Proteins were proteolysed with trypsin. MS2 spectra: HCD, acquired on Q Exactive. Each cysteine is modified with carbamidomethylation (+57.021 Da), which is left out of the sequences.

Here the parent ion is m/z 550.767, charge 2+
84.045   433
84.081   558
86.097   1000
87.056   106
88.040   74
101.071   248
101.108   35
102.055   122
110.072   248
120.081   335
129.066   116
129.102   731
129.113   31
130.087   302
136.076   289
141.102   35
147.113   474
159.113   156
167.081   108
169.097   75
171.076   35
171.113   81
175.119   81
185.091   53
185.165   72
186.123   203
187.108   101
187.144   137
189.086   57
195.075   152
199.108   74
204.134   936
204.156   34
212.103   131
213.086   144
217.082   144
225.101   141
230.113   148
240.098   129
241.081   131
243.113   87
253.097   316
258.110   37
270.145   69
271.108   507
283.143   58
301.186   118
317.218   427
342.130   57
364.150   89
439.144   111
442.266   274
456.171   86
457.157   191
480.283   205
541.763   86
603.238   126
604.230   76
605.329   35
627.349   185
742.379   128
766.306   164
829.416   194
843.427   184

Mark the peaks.
147.113  y1+ +K
204.134  y2+ +G
317.218  y3+ +L
480.283  y4+ +Y
627.349  y5+ +F
742.379  y6+ +D
843.427  y7+ +T
258.110  b2+ +QE
129.102  y1-H2O+
130.087  y1-NH3+
186.123  y2-H2O+
187.108  y2-NH3+
240.098  b2-H2O+
241.081  b2-NH3+
342.130  b3-NH3+
456.171  b4-H2O+
457.157  b4-NH3+
603.238  b5-H2O+
604.230  b5-NH3+
766.306  b6-H2O+
101.071  a1+
230.113  a2+
541.763  precursor-H2O++
171.113  int LG
189.086  int TD-CO
217.082  int TD
364.150  int TDF
84.045  immonium E-H2O
84.081  immonium K-NH3
86.097  immonium L/I
88.040  immonium D
101.108  immonium K
102.055  immonium E
120.081  immonium F
136.076  immonium Y

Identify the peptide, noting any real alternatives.
QETDFYLGK
Match probability: 99%

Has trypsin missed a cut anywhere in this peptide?
None were missed.

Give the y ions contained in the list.
y1, y2, y3, y4, y5, y6 and y7.